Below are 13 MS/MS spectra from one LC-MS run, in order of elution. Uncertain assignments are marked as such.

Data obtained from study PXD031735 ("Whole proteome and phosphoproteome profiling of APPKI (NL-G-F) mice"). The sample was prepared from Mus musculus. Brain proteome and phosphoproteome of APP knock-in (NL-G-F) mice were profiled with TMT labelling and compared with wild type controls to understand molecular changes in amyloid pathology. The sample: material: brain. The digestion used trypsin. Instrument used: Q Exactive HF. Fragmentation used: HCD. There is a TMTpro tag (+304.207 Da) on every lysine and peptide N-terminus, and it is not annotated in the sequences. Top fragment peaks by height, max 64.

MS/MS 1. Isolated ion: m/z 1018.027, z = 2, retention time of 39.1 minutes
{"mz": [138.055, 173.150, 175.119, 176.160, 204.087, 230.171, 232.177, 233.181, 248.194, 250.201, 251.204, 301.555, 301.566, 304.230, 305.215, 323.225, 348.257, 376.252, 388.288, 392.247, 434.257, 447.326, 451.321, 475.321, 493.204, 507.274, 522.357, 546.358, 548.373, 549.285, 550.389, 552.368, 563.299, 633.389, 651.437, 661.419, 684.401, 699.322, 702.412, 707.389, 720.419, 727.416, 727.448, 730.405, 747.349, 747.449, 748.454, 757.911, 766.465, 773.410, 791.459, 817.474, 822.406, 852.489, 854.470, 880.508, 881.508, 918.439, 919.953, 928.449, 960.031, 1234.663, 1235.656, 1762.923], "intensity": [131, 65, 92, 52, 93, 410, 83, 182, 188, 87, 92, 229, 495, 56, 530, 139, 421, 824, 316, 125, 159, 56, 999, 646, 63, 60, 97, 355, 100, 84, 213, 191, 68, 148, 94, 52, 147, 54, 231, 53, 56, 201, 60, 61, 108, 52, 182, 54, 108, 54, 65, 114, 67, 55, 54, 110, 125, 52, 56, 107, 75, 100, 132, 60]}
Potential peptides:
1. AVASSPAANN(+0.98)S(+79.97)EVK via the M+1 peak [uncertain, 55%]
2. AVASSPAAN(+0.98)NS(+79.97)EVK via the M+1 peak [outside chance, 15%]
3. AVASS(+79.97)PAANNSEVK via the M+2 peak [outside chance, 10%]
Peak labels (first sequence): cleaved tag = 305.215, a1+ = 348.257, b1+ = 376.252, a2+ = 447.326, y1+ = 451.321, b2+ = 475.321, b3+ = 546.358, y2+ = 550.389, b4+ = 633.389, y3-H2O+ = 661.419, b5-H2O+ = 702.412, b5+ = 720.419, y4-H3PO4+ = 748.454, b6+ = 817.474

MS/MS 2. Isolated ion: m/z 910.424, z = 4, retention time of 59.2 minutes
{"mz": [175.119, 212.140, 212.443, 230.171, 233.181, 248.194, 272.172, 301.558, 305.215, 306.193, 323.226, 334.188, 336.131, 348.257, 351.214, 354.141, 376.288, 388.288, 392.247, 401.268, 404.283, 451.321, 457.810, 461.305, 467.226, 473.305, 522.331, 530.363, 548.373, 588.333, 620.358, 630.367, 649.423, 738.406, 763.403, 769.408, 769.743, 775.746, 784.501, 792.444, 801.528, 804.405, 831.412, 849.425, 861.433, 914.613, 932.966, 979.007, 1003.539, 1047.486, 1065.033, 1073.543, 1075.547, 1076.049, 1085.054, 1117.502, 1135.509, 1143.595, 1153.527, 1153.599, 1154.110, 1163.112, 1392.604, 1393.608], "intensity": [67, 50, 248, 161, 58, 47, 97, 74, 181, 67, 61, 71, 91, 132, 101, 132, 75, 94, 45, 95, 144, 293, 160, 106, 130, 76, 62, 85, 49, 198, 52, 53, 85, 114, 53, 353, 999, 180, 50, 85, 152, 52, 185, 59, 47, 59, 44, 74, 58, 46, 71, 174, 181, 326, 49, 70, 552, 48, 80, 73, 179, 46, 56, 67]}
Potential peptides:
1. VS(+79.97)DSESEDPPRPQAS(+79.97)DSESEELPKPR via the M+2 peak [favoured, 70%]
2. VSDS(+79.97)ESEDPPRPQAS(+79.97)DSESEELPKPR via the M+2 peak [outside chance, 5%]
3. VS(+79.97)DSESEDPPRPQASDS(+79.97)ESEELPKPR via the M+2 peak [outside chance, 5%]
Too few site-determining ions to place the modification firmly.
Peak labels (first sequence): y1+ = 175.119, y2+ = 272.172, cleaved tag = 305.215, PPR internal = 351.214, a1+ = 376.288, y4++ = 401.268, b1+ = 404.283, y5++ = 457.810, b2-H3PO4+ = 473.305, y6++ = 522.331, b3-H3PO4+ = 588.333, y8++ = 630.367, y10++ = 738.406, y4-NH3+ = 784.501, y4+ = 801.528, b5-H3PO4+ = 804.405, y5+ = 914.613, b8-H3PO4+ = 1135.509, y18-H3PO4++ = 1153.599, y18-H3PO4++ 13C = 1154.110

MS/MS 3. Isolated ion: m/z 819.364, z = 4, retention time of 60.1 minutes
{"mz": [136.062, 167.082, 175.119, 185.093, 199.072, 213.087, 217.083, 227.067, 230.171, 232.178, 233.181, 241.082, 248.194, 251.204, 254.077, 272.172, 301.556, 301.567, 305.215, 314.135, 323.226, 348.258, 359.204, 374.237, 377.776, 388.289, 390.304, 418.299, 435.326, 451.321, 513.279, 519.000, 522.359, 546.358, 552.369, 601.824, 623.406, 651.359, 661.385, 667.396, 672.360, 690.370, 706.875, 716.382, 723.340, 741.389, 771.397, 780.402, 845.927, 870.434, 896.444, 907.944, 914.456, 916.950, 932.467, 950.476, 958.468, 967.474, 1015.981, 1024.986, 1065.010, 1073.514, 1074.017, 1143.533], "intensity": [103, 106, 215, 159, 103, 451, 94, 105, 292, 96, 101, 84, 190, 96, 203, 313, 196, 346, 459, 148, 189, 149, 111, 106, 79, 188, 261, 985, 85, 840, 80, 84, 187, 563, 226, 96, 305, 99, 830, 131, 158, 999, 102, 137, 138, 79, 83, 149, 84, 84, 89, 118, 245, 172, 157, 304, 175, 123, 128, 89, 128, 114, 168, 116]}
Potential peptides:
1. LQDSS(+79.97)DPDTGSEEEVSSRLS(+79.97)PPHSPR via the M+1 peak [uncertain, 40%]
2. LQDS(+79.97)SDPDTGSEEEVSSRLS(+79.97)PPHSPR via the M+1 peak [outside chance, 35%]
3. LQDSS(+79.97)DPDTGSEEEVSS(+79.97)RLSPPHSPR via the M+1 peak [outside chance, 5%]
4. LQDSS(+79.97)DPDTGSEEEVS(+79.97)SRLSPPHSPR via the M+1 peak [outside chance, 5%]
Too few site-determining ions to place the modification firmly.
Peak labels (first sequence): y1+ = 175.119, y2+ = 272.172, cleaved tag = 305.215, PDT internal = 314.135, y3+ = 359.204, a1+ = 390.304, b1+ = 418.299, b2+ = 546.358, y11-H3PO4++ = 601.824, y12-H3PO4++ = 651.359, b3+ = 661.385, y6-H2O+ = 672.360, y6+ = 690.370, y14-H3PO4++ = 780.402, y17-H3PO4++ = 916.950, b6-H3PO4+ = 932.467, y18-H3PO4++ = 967.474, y19-H3PO4++ = 1024.986, y20-H3PO4++ = 1073.514, y20-H3PO4++ 13C = 1074.017

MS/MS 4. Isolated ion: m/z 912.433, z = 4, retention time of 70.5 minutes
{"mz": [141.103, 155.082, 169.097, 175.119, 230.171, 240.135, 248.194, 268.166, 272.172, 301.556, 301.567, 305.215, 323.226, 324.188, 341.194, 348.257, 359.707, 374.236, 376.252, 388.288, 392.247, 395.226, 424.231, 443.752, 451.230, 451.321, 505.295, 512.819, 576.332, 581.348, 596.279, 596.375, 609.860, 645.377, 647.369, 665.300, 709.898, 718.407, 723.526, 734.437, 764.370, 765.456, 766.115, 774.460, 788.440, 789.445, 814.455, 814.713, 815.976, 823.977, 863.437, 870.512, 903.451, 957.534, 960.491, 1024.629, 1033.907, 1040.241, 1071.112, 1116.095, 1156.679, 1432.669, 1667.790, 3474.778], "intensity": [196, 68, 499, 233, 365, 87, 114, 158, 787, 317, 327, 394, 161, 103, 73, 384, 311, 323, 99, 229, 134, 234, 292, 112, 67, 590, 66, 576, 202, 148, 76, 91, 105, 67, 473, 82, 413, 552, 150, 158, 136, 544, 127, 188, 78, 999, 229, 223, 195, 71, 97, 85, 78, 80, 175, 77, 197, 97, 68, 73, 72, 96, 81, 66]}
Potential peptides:
1. AKTDHGAEIVYKS(+79.97)PVVS(+79.97)GDT(+79.97)S(+79.97)PR [uncertain, 45%]
2. AKTDHGAEIVY(+79.97)KSPVVS(+79.97)GDT(+79.97)S(+79.97)PR [outside chance, 25%]
3. AKTDHGAEIVY(+79.97)KS(+79.97)PVVS(+79.97)GDTS(+79.97)PR [outside chance, 10%]
4. AKTDHGAEIVY(+79.97)KS(+79.97)PVVSGDT(+79.97)S(+79.97)PR [outside chance, 10%]
Too few site-determining ions to place the modification firmly.
Peak labels (first sequence): y1+ = 175.119, y2+ = 272.172, cleaved tag = 305.215, y3-H3PO4+ = 341.194, a1+ = 348.257, b1+ = 376.252, b4++ = 512.819, b5++ = 581.348, b6++ = 609.860, b7++ = 645.377, b8++ = 709.898, b10++ = 815.976, b4+ = 1024.629

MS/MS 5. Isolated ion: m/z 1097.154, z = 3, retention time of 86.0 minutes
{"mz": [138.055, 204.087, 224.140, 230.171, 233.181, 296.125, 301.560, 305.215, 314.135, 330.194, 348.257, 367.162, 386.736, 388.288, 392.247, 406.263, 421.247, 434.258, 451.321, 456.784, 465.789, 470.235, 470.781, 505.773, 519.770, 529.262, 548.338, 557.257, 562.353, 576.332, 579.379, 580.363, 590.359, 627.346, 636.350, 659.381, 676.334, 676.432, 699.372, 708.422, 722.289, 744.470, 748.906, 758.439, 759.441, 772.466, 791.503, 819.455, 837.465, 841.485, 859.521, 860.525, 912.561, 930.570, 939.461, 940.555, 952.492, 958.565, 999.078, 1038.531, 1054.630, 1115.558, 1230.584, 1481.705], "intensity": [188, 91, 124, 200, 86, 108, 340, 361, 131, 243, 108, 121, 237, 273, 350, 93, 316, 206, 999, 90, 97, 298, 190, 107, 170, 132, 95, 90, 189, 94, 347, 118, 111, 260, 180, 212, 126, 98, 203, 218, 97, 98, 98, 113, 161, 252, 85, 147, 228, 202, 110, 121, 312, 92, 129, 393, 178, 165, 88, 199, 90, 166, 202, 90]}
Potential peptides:
1. ERS(+79.97)LS(+79.97)VPTDS(+79.97)GVTSVDYDEEQK [uncertain, 40%]
2. ERS(+79.97)LS(+79.97)VPTDSGVT(+79.97)SVDYDEEQK [outside chance, 30%]
3. ERS(+79.97)LS(+79.97)VPTDSGVTS(+79.97)VDYDEEQK [outside chance, 25%]
Too few site-determining ions to place the modification firmly.
Peak labels (first sequence): PTD-H2O internal = 296.125, cleaved tag = 305.215, PTD internal = 314.135, b3-H3PO4++ = 330.194, b4-H3PO4++ = 386.736, a1+ = 406.263, b1+ = 434.258, y1+ = 451.321, b5-H3PO4++ = 470.235, b6-H3PO4++ = 519.770, y2+ = 579.379, b2+ = 590.359, b3-H3PO4+ = 659.381, b9-H3PO4++ = 676.334, y3+ = 708.422, b4-H3PO4+ = 772.466, y4-H2O+ = 819.455, y4+ = 837.465, b5-H3PO4+ = 939.461, y5+ = 952.492, b6-H3PO4+ = 1038.531, y6+ = 1115.558, y7+ = 1230.584

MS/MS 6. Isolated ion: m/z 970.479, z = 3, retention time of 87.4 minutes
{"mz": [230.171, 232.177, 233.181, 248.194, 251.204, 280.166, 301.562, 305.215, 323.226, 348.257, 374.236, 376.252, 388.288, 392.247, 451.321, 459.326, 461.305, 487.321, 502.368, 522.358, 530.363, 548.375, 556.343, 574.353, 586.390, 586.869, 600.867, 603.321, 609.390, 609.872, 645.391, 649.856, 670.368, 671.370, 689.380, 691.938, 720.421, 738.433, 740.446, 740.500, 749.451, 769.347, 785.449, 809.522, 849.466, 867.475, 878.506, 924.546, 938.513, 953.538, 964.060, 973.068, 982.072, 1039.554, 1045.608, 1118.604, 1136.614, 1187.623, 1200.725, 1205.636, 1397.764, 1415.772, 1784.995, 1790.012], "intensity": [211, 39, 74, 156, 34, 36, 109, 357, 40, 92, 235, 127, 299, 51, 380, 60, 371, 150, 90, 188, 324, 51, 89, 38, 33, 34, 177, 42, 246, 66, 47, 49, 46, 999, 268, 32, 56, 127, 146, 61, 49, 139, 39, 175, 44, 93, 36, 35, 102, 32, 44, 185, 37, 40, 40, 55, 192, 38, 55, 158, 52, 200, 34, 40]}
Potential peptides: none found

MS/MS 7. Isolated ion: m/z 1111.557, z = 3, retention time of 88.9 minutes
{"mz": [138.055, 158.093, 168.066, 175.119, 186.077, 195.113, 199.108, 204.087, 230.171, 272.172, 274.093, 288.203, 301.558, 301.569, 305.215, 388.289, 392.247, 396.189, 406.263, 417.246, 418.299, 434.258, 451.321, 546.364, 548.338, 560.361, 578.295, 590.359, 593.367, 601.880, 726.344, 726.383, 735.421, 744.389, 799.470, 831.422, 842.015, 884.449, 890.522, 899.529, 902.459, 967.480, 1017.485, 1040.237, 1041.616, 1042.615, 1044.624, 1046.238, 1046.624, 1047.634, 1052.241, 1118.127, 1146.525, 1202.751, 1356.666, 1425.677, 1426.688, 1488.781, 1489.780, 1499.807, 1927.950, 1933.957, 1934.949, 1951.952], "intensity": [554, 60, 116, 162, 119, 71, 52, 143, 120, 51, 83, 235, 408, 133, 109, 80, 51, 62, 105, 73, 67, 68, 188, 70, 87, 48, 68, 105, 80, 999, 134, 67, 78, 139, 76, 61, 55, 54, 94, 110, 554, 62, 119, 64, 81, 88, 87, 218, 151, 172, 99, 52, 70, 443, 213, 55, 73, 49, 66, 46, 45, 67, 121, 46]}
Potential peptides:
1. ERPKT(+79.97)PPSNLS(+79.97)PIEDASPTEELR via the M+1 peak [secure, 98%]
Molecular formula: C125[13C]14H231N33[15N]4O52P2
Cleavages seen: 12 of 22
Order not shown by the fragments: P3-K4, T5-S11, P12-I13, P18-E20
Peak labels: y1-NH3+ = 158.093, y1+ = 175.119, PP internal = 195.113, PT internal = 199.108, y2+ = 288.203, cleaved tag = 305.215, PPSN internal = 396.189, a1+ = 406.263, y3+ = 417.246, b1+ = 434.258, b4++ = 560.361, b2+ = 590.359, b5-H3PO4++ = 601.880, y6-H2O+ = 726.383, y6+ = 744.389, b9-H3PO4++ = 799.470, y7+ = 831.422, y8-H2O+ = 884.449, y8+ = 902.459, y18-H3PO4++ = 967.480, y9+ = 1017.485, y10+ = 1146.525, b5-H3PO4+ = 1202.751, y12+ = 1356.666, y13-H3PO4+ = 1425.677, y13-H3PO4+ 13C = 1426.688, y18-H3PO4+ = 1933.957, y18-H3PO4+ 13C = 1934.949

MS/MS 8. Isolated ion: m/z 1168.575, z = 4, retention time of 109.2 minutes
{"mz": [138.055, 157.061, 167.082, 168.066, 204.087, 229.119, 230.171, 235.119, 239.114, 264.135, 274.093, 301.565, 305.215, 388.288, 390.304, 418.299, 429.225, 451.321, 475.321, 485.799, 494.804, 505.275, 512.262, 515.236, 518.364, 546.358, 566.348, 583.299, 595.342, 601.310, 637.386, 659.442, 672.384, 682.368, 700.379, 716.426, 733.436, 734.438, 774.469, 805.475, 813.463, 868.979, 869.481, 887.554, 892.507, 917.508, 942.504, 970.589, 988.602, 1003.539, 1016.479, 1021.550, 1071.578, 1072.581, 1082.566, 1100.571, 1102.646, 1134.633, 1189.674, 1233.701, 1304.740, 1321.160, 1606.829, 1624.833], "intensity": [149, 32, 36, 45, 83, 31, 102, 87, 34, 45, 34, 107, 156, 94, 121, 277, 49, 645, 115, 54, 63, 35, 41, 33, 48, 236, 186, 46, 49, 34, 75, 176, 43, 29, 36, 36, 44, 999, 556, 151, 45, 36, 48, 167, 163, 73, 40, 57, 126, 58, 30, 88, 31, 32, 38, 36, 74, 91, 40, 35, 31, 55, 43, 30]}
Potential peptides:
1. IGALDLTNSSSSSSPTTTTHS(+79.97)PAAS(+79.97)PPPHTAVLESAPADK via the M+2 peak [outside chance, 35%]
2. IGALDLTNSSSSSS(+79.97)PTTTTHSPAAS(+79.97)PPPHTAVLESAPADK via the M+2 peak [outside chance, 10%]
3. IGALDLTNSSSSSSPT(+79.97)TTTHSPAAS(+79.97)PPPHTAVLESAPADK via the M+2 peak [outside chance, 5%]
4. IGALDLTNSSSSSSPTTTT(+79.97)HSPAAS(+79.97)PPPHTAVLESAPADK via the M+2 peak [outside chance, 5%]
Too few site-determining ions to place the modification firmly.
Peak labels (first sequence): LD internal = 229.119, PH internal = 235.119, TH internal = 239.114, cleaved tag = 305.215, a1+ = 390.304, b1+ = 418.299, PPPH internal = 429.225, y1+ = 451.321, b2+ = 475.321, a3+ = 518.364, b3+ = 546.358, y2+ = 566.348, PPPHTA internal = 601.310, y3+ = 637.386, b4+ = 659.442, y4-H2O+ = 716.426, y4+ = 734.438, b5+ = 774.469, y5+ = 805.475, y14++ = 868.979, y14++ 13C = 869.481, b6+ = 887.554, y6+ = 892.507, y15++ = 917.508, b7-H2O+ = 970.589, b7+ = 988.602, y7-H2O+ = 1003.539, y7+ = 1021.550, y19-H3PO4++ = 1071.578, b8+ = 1102.646, y8+ = 1134.633, b9+ = 1189.674, y9+ = 1233.701, y10+ = 1304.740, b14-H2O+ = 1606.829, b14+ = 1624.833

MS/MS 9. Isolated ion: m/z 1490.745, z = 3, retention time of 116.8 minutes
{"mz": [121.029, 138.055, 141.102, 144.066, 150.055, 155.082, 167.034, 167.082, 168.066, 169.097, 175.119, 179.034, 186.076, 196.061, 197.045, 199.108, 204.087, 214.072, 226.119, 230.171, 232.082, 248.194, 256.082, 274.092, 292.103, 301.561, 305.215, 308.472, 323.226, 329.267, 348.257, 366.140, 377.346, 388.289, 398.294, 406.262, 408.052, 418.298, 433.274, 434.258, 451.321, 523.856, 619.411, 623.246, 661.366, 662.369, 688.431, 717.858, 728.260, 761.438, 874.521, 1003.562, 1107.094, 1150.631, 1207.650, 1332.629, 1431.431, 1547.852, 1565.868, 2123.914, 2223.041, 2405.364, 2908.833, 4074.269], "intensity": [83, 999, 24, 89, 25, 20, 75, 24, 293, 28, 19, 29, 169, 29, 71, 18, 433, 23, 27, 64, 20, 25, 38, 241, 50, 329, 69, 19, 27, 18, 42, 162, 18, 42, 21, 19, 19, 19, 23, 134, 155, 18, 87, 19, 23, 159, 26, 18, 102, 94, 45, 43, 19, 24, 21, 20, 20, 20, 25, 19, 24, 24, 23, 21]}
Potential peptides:
1. EIDVLEFGES(+79.97)APAASKENSAAPSPGRPQSAS(+79.97)PAK via the M+2 peak [outside chance, 35%]
2. EIDVLEFGESAPAASKENS(+79.97)AAPSPGRPQSAS(+79.97)PAK via the M+2 peak [outside chance, 15%]
3. EIDVLEFGESAPAAS(+79.97)KENSAAPSPGRPQSAS(+79.97)PAK via the M+2 peak [outside chance, 15%]
4. EIDVLEFGES(+79.97)APAASKENSAAPS(+79.97)PGRPQSASPAK via the M+2 peak [outside chance, 5%]
Too few site-determining ions to place the modification firmly.
Peak labels (first sequence): cleaved tag = 305.215, a1+ = 406.262, b1+ = 434.258, y1+ = 451.321, y3+ = 619.411, b3+ = 662.369, y4-H3PO4+ = 688.431, b4+ = 761.438, b5+ = 874.521, b6+ = 1003.562, b7+ = 1150.631, b8+ = 1207.650, y13-H3PO4+ = 1565.868

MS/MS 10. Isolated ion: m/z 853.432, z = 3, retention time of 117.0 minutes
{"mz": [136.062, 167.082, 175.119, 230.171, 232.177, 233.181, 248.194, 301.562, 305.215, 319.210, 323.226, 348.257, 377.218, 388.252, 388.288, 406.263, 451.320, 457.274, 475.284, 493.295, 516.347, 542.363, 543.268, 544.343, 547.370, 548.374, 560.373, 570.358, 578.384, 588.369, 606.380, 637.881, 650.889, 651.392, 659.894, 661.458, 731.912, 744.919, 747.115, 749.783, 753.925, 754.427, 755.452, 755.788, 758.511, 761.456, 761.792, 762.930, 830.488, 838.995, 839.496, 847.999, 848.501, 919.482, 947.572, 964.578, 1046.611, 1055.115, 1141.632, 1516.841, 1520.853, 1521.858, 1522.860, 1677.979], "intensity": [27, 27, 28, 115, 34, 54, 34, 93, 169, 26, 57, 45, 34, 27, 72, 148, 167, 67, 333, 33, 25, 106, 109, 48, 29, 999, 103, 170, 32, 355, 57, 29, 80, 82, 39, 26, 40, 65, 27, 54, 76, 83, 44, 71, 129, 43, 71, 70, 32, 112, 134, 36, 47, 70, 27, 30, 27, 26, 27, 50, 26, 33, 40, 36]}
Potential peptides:
1. TSLPPIS(+79.97)PGRY(+79.97)S(+79.97)PIPK [uncertain, 40%]
2. TS(+79.97)LPPIS(+79.97)PGRYS(+79.97)PIPK [outside chance, 35%]
Too few site-determining ions to place the modification firmly.
Peak labels (first sequence): cleaved tag = 305.215, b1+ = 406.263, y1+ = 451.320, b2-H2O+ = 475.284, b2+ = 493.295, y2+ = 548.374, a3+ = 578.384, b3-H2O+ = 588.369, b3+ = 606.380, y3+ = 661.458, y4+ = 758.511

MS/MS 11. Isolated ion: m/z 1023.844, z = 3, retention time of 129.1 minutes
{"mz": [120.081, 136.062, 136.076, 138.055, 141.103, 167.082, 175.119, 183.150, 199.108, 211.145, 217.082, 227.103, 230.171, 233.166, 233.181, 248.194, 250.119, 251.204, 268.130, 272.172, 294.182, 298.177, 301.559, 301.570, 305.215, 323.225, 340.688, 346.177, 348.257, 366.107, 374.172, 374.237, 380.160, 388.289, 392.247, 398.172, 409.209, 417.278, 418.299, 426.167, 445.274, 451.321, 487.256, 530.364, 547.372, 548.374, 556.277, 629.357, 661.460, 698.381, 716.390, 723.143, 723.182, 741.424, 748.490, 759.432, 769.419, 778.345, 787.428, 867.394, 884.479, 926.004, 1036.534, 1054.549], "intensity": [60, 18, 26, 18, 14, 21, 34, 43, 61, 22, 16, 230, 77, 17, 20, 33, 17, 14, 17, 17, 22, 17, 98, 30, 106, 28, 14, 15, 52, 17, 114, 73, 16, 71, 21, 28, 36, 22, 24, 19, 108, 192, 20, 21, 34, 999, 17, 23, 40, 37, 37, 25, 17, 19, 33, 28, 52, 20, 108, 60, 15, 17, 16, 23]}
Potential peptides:
1. SAPS(+79.97)SAPST(+79.97)PLSTDAPEFLSIPK via the M+1 peak [outside chance, 30%]
2. S(+79.97)APSSAPST(+79.97)PLSTDAPEFLSIPK via the M+1 peak [outside chance, 10%]
3. SAPS(+79.97)SAPSTPLS(+79.97)TDAPEFLSIPK via the M+1 peak [outside chance, 10%]
4. SAPSS(+79.97)APST(+79.97)PLSTDAPEFLSIPK via the M+1 peak [outside chance, 10%]
Too few site-determining ions to place the modification firmly.
Peak labels (first sequence): imm(F) = 120.081, PL-CO internal = 183.150, PE-CO internal = 199.108, PL internal = 211.145, TD internal = 217.082, PE internal = 227.103, PLS internal = 298.177, cleaved tag = 305.215, PST(+79.97) internal = 366.107, PEF internal = 374.172, b1+ = 392.247, b2-H2O+ = 445.274, y1+ = 451.321, PEFL internal = 487.256, y2-H2O+ = 530.364, y2+ = 548.374, b4-H3PO4+ = 629.357, y3+ = 661.460, b5-H3PO4+ = 716.390, y4+ = 748.490, b6-H3PO4+ = 787.428, b6-H2O+ = 867.394, b7-H3PO4+ = 884.479

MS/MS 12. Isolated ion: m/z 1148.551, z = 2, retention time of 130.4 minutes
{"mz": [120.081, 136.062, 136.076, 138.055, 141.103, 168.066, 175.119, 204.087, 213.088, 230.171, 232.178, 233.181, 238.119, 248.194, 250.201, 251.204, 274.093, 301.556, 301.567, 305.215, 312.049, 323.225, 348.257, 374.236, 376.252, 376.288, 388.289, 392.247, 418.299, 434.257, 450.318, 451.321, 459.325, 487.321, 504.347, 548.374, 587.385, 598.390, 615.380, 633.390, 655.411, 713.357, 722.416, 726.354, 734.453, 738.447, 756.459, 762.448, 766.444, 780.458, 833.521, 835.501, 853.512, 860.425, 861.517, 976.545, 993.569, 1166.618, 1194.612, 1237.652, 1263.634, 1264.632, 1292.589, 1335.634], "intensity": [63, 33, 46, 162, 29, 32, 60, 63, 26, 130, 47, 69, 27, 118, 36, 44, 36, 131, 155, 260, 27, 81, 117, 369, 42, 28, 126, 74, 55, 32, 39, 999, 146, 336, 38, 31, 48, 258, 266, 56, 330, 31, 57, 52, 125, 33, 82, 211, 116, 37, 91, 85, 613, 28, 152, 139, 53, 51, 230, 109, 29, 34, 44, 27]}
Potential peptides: unassigned

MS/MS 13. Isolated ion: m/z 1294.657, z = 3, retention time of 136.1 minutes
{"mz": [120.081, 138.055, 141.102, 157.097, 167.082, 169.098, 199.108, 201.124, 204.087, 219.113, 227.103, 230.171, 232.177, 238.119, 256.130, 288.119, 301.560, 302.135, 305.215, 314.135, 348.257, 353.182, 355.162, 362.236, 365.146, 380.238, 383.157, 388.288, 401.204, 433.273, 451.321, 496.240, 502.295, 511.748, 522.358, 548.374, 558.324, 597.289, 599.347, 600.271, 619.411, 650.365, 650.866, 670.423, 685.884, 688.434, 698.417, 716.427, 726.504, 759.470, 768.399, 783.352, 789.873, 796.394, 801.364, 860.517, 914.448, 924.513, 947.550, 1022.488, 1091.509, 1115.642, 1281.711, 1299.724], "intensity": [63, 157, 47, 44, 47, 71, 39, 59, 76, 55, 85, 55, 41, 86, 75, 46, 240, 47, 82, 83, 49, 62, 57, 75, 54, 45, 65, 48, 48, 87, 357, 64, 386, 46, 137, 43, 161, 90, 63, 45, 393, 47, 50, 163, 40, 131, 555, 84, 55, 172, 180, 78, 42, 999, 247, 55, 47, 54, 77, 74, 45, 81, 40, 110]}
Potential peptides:
1. GAS(+79.97)PVPESSLTADLLSVDAFAAPSPASTAS(+79.97)PAK via the M+1 peak [probable, 90%]
Molecular formula: C152[13C]14H270N36[15N]4O61P2
Cleavages seen: 8 of 32
Order not shown by the fragments: P4-V5, P6-E7, S8-S30
Peak labels: imm(F) = 120.081, AP-CO internal = 141.102, AP internal = 169.098, PE-CO internal = 199.108, SL internal = 201.124, AF internal = 219.113, PE internal = 227.103, APS-H2O internal = 238.119, APS internal = 256.130, TAD internal = 288.119, SVD internal = 302.135, cleaved tag = 305.215, PES internal = 314.135, APSP internal = 353.182, b1+ = 362.236, y5-H3PO4++ = 380.238, LTAD internal = 401.204, b2+ = 433.273, y1+ = 451.321, b3-H3PO4+ = 502.295, y2+ = 522.358, y9-H3PO4++ = 558.324, PVPESS internal = 597.289, b4-H3PO4+ = 599.347, b3+ = 600.271, y3+ = 619.411, y11-H3PO4++ = 650.365, y11-H3PO4++ 13C = 650.866, y12-H3PO4++ = 685.884, y4-H3PO4+ = 688.434, b5-H3PO4+ = 698.417, y5-H3PO4+ = 759.470, y4-H2O+ = 768.399, b5+ = 796.394, y6-H3PO4+ = 860.517, b7-H3PO4+ = 924.513, y7-H3PO4+ = 947.550, b7+ = 1022.488, b8-H2O+ = 1091.509, y9-H3PO4+ = 1115.642, y11-H3PO4+ = 1299.724